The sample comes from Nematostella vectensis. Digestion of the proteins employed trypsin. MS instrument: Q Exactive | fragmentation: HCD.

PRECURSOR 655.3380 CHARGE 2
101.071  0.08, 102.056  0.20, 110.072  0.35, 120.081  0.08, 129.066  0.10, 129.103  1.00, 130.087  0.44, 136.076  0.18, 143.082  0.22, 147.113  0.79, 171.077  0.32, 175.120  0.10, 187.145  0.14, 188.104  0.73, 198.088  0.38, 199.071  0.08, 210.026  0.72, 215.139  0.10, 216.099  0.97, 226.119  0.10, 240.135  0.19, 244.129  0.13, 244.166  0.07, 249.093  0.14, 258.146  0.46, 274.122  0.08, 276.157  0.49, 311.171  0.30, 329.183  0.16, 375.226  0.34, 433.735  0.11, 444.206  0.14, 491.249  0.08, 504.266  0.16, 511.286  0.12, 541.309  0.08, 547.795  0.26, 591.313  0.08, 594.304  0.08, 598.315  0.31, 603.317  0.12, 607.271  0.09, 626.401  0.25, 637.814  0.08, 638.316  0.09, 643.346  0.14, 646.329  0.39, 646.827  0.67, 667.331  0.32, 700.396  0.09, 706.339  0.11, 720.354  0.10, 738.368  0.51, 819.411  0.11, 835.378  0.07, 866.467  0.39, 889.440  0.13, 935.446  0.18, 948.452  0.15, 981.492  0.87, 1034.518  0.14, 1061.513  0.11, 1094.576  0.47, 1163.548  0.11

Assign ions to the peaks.
102.056  Imm-E
129.103  y1-H2O
130.087  y1-NH3
136.076  Imm-Y
147.113  y1
187.145  internal TI-CO
188.104  a2
198.088  b2-H2O
199.071  b2-NH3
215.139  internal TI
216.099  b2
244.129  internal DK
258.146  y2-H2O
276.157  y2
311.171  b3-H2O
329.183  b3
375.226  y3
433.735  y7²⁺
444.206  b4
491.249  y8²⁺
504.266  y4
547.795  y9²⁺
598.315  y10²⁺
643.346  b6
646.329  precursor-H2O²⁺
646.827  precursor-NH3²⁺
667.331  y5
720.354  y6-H2O
738.368  y6
866.467  y7
935.446  b8
981.492  y8
1034.518  b9
1094.576  y9

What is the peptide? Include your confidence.
NTIDKAYEVEK
Chance of being right: 0.99
Close rivals: nothing close